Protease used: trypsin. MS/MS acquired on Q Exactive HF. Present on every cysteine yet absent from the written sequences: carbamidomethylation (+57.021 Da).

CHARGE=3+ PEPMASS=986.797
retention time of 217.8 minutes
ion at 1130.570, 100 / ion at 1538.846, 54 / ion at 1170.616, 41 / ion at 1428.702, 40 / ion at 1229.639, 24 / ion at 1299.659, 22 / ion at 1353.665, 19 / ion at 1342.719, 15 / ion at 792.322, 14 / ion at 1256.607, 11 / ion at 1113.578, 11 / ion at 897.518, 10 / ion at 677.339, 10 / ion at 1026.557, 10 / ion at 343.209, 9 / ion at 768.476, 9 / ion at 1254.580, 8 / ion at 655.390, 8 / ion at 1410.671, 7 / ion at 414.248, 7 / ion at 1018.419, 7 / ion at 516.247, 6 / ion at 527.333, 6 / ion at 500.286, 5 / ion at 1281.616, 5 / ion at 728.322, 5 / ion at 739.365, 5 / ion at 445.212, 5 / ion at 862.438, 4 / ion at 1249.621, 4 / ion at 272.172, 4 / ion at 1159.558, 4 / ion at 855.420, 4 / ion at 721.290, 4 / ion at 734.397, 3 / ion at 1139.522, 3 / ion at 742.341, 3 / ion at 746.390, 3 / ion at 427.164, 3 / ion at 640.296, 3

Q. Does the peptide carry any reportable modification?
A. Yes; oxidation on M2.

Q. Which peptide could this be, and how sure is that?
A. {"EM[+15.9949]PAFEAPEIADNVEEGSEELQIAAPR": "high"}

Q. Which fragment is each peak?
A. 272.17 is y2, 343.21 is y3, 414.25 is y4, 427.16 is b4-H2O, 445.21 is int(PAFE), 516.25 is int(PAFEA), 527.33 is y5, 640.30 is int(PEIADN), 655.39 is y6, 721.29 is b6, 768.48 is y7, 792.32 is b7, 897.52 is y8, 1018.42 is b9, 1026.56 is y9, 1170.62 is y11, 1299.66 is y12, 1428.70 is y13

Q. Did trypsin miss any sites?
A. Zero.

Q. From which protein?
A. Transmembrane protein (TGRH88_078080, A0A7J6K650, Toxoplasma gondii), residues 38 to 64.